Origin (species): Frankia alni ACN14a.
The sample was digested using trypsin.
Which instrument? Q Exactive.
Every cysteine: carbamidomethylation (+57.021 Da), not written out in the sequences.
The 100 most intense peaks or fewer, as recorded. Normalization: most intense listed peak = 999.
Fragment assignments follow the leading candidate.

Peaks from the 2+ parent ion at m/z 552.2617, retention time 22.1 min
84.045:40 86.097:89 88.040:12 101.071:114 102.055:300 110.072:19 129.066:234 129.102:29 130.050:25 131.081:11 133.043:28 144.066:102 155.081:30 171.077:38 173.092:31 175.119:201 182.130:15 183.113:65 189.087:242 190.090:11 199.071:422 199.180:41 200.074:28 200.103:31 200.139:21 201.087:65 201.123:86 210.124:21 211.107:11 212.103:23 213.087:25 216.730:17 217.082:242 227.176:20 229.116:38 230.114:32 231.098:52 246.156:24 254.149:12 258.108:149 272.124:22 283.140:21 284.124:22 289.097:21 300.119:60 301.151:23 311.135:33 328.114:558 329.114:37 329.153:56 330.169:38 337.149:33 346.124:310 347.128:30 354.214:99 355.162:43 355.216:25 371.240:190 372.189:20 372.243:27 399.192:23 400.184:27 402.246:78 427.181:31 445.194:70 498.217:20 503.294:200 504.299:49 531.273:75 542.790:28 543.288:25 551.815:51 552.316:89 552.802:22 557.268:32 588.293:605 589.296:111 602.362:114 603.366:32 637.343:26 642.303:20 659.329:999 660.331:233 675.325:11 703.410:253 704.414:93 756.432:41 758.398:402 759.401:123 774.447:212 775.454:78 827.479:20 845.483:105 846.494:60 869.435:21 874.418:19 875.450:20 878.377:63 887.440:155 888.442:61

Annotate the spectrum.
175.119 y1; 371.240 y3; 531.273 y4; 588.293 y5; 659.329 y6; 330.169 y6++; 758.398 y7; 887.440 y8; 217.082 b2; 346.124 b3; 445.194 b4; 354.214 y3-NH3; 642.303 y6-NH3; 869.435 y8-H2O; 199.071 b2-H2O; 328.114 b3-H2O; 427.181 b4-H2O; 498.217 b5-H2O; 88.040 a1; 189.087 a2; 101.071 internal AG-CO; 129.066 internal AG; 213.087 internal TE-H2O; 231.098 internal TE; 289.097 internal AGC; 84.045 imm E-H2O; 102.055 imm E; 133.043 imm C(cam); 190.090 a2 13C; 200.074 b2-H2O 13C; 329.114 b3-H2O 13C; 347.128 b3 13C; 355.216 y3-NH3 13C; 372.243 y3 13C; 589.296 y5 13C; 660.331 y6 13C; 759.401 y7 13C; 888.442 y8 13C

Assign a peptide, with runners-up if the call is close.
DTEVAGCPVR
Chance of being right: 99%
Looks chimeric with: ASAAQNWAER/2 at m/z 552.26, with 230.114 b3; 301.151 b4; 675.325 y5; 874.418 y7